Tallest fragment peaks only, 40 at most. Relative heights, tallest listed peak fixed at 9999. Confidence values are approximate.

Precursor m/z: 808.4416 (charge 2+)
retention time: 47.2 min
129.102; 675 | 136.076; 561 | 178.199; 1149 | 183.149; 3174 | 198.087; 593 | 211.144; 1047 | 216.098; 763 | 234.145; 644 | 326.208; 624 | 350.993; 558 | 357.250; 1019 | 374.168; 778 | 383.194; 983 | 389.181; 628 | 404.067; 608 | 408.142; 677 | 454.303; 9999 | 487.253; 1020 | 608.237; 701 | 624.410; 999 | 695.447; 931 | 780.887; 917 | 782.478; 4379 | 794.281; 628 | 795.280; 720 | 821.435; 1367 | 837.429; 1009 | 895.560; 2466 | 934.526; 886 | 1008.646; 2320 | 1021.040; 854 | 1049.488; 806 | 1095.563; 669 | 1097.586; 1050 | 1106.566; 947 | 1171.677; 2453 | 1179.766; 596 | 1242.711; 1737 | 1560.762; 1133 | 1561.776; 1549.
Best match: ASTNAM(+31.99)LISAGLPPLK
Est. probability: 90%
Mods: dioxidation on M6
Precursor error: +2.2 ppm
Explained intensity: 64%
Observed mass: 1614.869 Da
Residues whose order the peaks leave open: A1-N4, P14-K16
What each peak is:
454.303 y(4)
782.478 y(8)
183.149 internal LP-CO
895.560 y(9)
1171.677 y(11)
1008.646 y(10)
1242.711 y(12)
211.144 internal LP
357.250 y(3)
624.410 y(6)
695.447 y(7)
1049.488 b(11)
374.168 b(4)
216.098 internal TN
608.237 b(6)
129.102 y(1)-H2O
198.087 internal TN-H2O

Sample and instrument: The study covers Homo sapiens and Rattus norvegicus. Conditions of this sample: strain: H9c2; material: cardiomyoblast cells, GFP-Trap eluate gel band; genotype: overexpression of human EGFP-G3BP1 (adenovirus); dose: MOI 50; time: 24 h after transduction; medium: DMEM with 10% fetal bovine serum; extract: GFP-Trap pull-down, in-gel trypsin digest; fraction: gel bands a-b (~79 kDa doublet). Enzyme: trypsin. The instrument in this experiment was Orbitrap Fusion Lumos; ions were fragmented by HCD.